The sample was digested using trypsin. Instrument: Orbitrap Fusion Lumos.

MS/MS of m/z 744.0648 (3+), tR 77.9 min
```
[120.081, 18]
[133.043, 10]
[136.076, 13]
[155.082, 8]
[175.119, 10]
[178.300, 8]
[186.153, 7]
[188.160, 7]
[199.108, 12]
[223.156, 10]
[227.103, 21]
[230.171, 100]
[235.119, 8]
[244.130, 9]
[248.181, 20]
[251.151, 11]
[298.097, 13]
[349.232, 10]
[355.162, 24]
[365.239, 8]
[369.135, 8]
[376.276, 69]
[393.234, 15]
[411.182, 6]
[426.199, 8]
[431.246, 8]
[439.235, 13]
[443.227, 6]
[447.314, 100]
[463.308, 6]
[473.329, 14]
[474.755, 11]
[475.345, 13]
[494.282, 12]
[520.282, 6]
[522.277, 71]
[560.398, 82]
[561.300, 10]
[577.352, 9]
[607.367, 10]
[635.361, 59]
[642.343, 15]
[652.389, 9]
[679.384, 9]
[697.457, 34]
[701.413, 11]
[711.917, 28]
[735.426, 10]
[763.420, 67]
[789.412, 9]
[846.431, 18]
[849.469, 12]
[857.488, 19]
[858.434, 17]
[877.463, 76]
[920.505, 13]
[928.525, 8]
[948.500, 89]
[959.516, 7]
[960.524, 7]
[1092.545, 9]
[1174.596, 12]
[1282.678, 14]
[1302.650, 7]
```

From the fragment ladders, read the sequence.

The neutral mass calculated from the precursor m/z 744.0648 and charge 3+ is 2229.173 Da.

y series, C-terminal residue first, counted from water plus a proton (19.018):
y1 376.276: +357.258 = K(+229.16)
y2 447.314: +71.038 = A
y3 560.398: +113.084 = L/I
y4 697.457: +137.059 = H
y5 857.488: +160.031 = C(+57.02)
y6 928.525: +71.037 = A
y 1282.678: +354.153 = an unread stretch
Going from the last y ion to the whole peptide (MH+): 947.50 = an unread stretch

Beginning at a proton (1.007), read the b ions from the N-terminus:
b1 393.234: +392.227 = Y with the terminal +229.16
b2 522.277: +129.043 = E
b3 635.361: +113.084 = L/I
b4 763.420: +128.059 = Q
b5 877.463: +114.043 = N
b6 948.500: +71.037 = A
b8 1174.596: +226.096 = a gap that fits E + P (order open)
b9 1302.650: +128.054 = Q

Combined: [TMT6plex]-YELQNA[gap 226.096]QAC[Carbamidomethyl]HLAK[TMT6plex]. These steps give only the mass of each gap. L stands for leucine or isoleucine, which have the same mass.

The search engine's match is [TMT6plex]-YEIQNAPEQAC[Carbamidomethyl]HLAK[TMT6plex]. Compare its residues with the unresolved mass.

Gap 226.096 -> PE (226.095)
Total: 2229.162 Da calculated, 2229.173 Da from the precursor.

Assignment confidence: near certain
Fragment ions:
m/z 376.28: y1
m/z 447.31: y2
m/z 560.40: y3
m/z 697.46: y4
m/z 349.23: y4^2
m/z 857.49: y5
m/z 928.53: y6
m/z 1282.68: y9
m/z 393.23: b1
m/z 522.28: b2
m/z 635.36: b3
m/z 763.42: b4
m/z 877.46: b5
m/z 948.50: b6
m/z 1174.60: b8
m/z 1302.65: b9
m/z 520.28: y7-NH3^2
m/z 789.41: y12-H2O^2
m/z 365.24: a1
m/z 494.28: a2
m/z 607.37: a3
m/z 735.43: a4
m/z 849.47: a5
m/z 920.51: a6
m/z 199.11: int. PE-CO
m/z 223.16: int. HL-CO
m/z 227.10: int. PE
m/z 251.15: int. HL
m/z 298.10: int. C[Carbamidomethyl]H
m/z 355.16: int. PEQ
m/z 369.14: int. AC[Carbamidomethyl]H
m/z 411.18: int. C[Carbamidomethyl]HL
m/z 426.20: int. APEQ
m/z 133.04: immonium C(cam)
m/z 136.08: immonium Y
m/z 230.17: cleaved tag